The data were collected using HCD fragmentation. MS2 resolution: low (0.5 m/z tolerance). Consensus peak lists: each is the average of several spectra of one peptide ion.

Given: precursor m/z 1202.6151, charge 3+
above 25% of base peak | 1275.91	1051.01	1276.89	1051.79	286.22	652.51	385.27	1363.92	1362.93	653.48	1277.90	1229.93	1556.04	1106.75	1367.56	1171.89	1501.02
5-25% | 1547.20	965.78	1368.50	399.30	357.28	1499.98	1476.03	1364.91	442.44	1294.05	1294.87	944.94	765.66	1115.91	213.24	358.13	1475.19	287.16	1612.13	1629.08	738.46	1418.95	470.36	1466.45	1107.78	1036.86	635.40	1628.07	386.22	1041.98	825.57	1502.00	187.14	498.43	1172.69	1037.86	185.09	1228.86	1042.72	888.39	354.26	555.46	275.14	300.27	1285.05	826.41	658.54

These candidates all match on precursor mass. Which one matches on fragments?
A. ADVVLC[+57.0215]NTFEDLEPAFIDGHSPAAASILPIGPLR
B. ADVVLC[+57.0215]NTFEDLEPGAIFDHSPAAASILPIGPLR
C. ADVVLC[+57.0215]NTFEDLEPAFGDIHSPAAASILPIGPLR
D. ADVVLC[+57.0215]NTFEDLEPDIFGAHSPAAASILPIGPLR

ADVVLC[+57.0215]NTFEDLEPDIFGAHSPAAASILPIGPLR, option D.

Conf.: very strong
Fragment ions: 442.44 = y4; 555.46 = y5; 652.51 = y6; 765.66 = y7; 965.78 = y9; 1036.86 = y10; 1107.78 = y11; 1275.91 = y13; 1362.93 = y14; 1499.98 = y15; 1628.07 = y17; 888.39 = y18 2+; 944.94 = y19 2+; 1051.01 = y21 2+; 1171.89 = y23 2+; 1294.05 = y25 2+; 1367.56 = y26 2+; 1475.19 = y28 2+; 187.14 = b2; 286.22 = b3; 498.43 = b5; 658.54 = b6; 635.40 = y6-NH3; 357.28 = a4; 470.36 = a5; 385.27 = b4 or y3; 1276.89 = y13 13C; 1501.02 = y15 13C; 1629.08 = y17 13C